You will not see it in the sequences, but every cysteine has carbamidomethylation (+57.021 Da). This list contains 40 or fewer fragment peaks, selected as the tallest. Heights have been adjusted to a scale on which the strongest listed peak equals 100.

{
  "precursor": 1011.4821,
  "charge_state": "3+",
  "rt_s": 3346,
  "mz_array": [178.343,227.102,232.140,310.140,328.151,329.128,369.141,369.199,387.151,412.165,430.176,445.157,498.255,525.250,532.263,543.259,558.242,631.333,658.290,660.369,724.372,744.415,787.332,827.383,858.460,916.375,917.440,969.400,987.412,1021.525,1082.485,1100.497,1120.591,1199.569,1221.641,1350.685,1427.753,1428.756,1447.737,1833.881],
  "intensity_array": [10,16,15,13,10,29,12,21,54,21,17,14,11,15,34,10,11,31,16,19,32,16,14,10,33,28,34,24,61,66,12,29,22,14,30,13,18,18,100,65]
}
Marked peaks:
| m/z | ion |
|---|---|
| 232.14 | y2 |
| 369.20 | y3 |
| 532.26 | y4 |
| 631.33 | y5 |
| 744.42 | y6 |
| 858.46 | y7 |
| 1021.53 | y8 |
| 1120.59 | y9 |
| 1221.64 | y10 |
| 1350.69 | y11 |
| 1447.74 | y12 |
| 724.37 | y12++ |
| 1833.88 | y16 |
| 917.44 | y16++ |
| 329.13 | b3 |
| 430.18 | b4 |
| 543.26 | b5 |
| 658.29 | b6 |
| 787.33 | b7 |
| 916.38 | b8 |
| 987.41 | b9 |
| 1100.50 | b10 |
| 1199.57 | b11 |
| 412.17 | b4-H2O |
| 525.25 | b5-H2O |
| 969.40 | b9-H2O |
| 1082.49 | b10-H2O |
| 227.10 | int(PE) |
| 310.14 | int(PET-H2O) |
| 328.15 | int(PET) |
| 387.15 | int(PSSD) |
| 445.16 | int(DEEA) |
| 498.26 | int(PATID) |
Top hit: CPATIDEEAIVPSSDPETVYNIVYHGR
Reliability: very likely, 95%
Could also be: none in contention
Mods: only the fixed ones | Molecular formula: C132H202N34O46S | Theoretical neutral mass: 3031.4233 Da | Precursor error: +0.4 ppm | Explained intensity: 90% | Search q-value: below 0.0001 | Measured neutral mass: 3031.424 Da

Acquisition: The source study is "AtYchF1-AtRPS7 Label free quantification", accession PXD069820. Sample species: Arabidopsis thaliana. Sample conditions: material: whole seedlings; time: 11 days old. enzyme=trypsin. Note that the data were acquired on Orbitrap Fusion Lumos with HCD fragmentation.